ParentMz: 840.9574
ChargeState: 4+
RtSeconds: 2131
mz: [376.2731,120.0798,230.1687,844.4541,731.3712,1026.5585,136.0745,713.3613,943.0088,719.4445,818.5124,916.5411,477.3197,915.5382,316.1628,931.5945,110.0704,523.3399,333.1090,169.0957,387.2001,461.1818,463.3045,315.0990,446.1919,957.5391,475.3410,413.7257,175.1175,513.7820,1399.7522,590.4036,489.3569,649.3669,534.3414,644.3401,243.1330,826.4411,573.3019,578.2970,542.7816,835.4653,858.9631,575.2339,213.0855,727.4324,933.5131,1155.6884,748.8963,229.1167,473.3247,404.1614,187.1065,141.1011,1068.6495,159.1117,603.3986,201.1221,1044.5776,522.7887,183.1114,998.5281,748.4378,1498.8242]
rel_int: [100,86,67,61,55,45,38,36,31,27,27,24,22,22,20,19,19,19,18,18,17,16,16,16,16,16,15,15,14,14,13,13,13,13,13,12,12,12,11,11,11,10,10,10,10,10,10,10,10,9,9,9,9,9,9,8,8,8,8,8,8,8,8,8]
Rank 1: [TMT6plex]-EVDASLLSVVSFPAFAVEDSHLVELTK[TMT6plex]
Chance of being right: 0.50
Competing matches: [TMT6plex]-EVDASLLSVVSFPAFAVEDSHLVEITK[TMT6plex] (0.50)
Neutral mass: 3359.800 Da
Identified fragments under the best match: immonium H 110.07, immonium F 120.08, internal PA-CO 141.10, internal SV-CO 159.11, internal PA 169.10, internal SL-H2O 183.11, internal SV 187.11, internal SL 201.12, internal VE 229.12, cleaved tag 230.17, internal EL 243.13, internal FPA 316.16, y1 376.27, internal PAFA 387.20, y2 477.32, b3 573.30, y3 590.40, b4 644.34, b5-H2O 713.36, y4 719.44, b5 731.37, y5 818.51, b6-H2O 826.44, b6 844.45, y13²⁺ 858.96, y6 931.59, y15²⁺ 943.01, b7 957.54, b8-H2O 1026.56, b8 1044.58, y7 1068.65, y8 1155.69, y10 1399.75, y11 1498.82

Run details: The proteins underwent trypsin digestion. The spectra were recorded with HCD fragmentation.